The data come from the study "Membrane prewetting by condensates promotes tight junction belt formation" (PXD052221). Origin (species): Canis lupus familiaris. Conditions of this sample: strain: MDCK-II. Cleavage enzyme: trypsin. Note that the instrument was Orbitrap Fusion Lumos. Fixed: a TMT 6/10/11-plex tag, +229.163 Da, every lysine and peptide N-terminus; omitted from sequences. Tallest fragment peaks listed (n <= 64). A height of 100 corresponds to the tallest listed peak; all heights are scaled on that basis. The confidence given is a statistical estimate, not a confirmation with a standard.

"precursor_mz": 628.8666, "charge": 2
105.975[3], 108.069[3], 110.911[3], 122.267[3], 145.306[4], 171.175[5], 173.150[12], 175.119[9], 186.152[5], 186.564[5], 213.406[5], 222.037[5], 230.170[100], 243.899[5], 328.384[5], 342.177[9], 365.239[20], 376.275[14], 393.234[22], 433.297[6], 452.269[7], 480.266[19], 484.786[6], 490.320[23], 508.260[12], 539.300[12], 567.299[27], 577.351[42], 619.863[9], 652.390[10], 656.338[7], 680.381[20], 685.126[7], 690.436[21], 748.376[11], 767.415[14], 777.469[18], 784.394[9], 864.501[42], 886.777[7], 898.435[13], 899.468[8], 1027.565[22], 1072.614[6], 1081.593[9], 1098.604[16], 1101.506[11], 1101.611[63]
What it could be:
1. YSSLSGGK 0.99
Modified residues: only the fixed ones; Formula: C50[13C]8H95N11[15N]2O17; Monoisotopic mass: 1255.7178 Da; Mass error: +0.7 ppm; Bonds covered: 7 of 7; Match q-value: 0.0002; Observed mass: 1255.719 Da; Stretches of unproven order: none
Fragment ions: whole tag (230.170), y4 (577.351), y7 (864.501), b3 (567.299), y3 (490.320), b1 (393.234), y5 (690.436), b4 (680.381), a1 (365.239), b2 (480.266), y6 (777.469), b5 (767.415), y1 (376.275), a3 (539.300), a4 (652.390), p-H2O 2+ (619.863), a2 (452.269), y2 (433.297)